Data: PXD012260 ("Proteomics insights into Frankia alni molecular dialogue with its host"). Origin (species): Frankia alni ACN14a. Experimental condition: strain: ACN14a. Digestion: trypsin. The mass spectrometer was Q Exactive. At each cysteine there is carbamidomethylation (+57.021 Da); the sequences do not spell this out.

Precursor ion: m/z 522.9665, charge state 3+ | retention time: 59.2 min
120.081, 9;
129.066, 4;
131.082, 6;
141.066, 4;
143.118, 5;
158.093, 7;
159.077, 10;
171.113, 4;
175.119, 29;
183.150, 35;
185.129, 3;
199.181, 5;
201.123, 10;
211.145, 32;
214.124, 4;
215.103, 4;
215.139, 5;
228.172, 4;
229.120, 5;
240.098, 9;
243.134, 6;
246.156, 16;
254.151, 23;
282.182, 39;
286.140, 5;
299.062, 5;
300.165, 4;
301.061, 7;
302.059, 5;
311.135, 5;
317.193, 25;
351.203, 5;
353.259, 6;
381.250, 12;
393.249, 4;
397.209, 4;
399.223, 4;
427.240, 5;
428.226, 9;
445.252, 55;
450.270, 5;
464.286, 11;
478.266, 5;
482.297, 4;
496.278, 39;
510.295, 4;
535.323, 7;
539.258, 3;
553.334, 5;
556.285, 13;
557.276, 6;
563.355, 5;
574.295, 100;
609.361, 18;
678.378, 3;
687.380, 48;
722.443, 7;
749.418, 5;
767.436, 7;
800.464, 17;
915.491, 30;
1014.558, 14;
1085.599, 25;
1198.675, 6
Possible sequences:
* ASLPLAVDLLEQAAR | 0.99
Modifications: none | Formula: C69H119N19O22 | Explained intensity: 87% | Backbone bonds with an ion: 12 of 14 | Protein's organism: Frankia alni | Measured neutral mass: 1565.878 Da
Interpreted peaks: a2 at 131.082, b2-H2O at 141.066, internal AV-CO at 143.118, y1-NH3 at 158.093, b2 at 159.077, internal AV at 171.113, y1 at 175.119, internal LP-CO at 183.150, internal LA at 185.129, internal SL at 201.123, internal LP at 211.145, internal VD at 215.103, internal LE-CO at 215.139, internal DL at 229.120, internal LE at 243.134, y2 at 246.156, b3-H2O at 254.151, internal PLA at 282.182, internal AVD at 286.140, y3-NH3 at 300.165, y3 at 317.193, b4-H2O at 351.203, internal PLAV at 381.250, internal LAVD at 399.223, y4-H2O at 427.240, y4-NH3 at 428.226, y4 at 445.252, b5-H2O at 464.286, b5 at 482.297, internal PLAVD at 496.278, b6-H2O at 535.323, b6 at 553.334, y5-H2O at 556.285, y5 at 574.295, internal PLAVDL at 609.361, y6 at 687.380, b8-H2O at 749.418, b8 at 767.436, y7 at 800.464, y8 at 915.491, y9 at 1014.558, y10 at 1085.599, y11 at 1198.675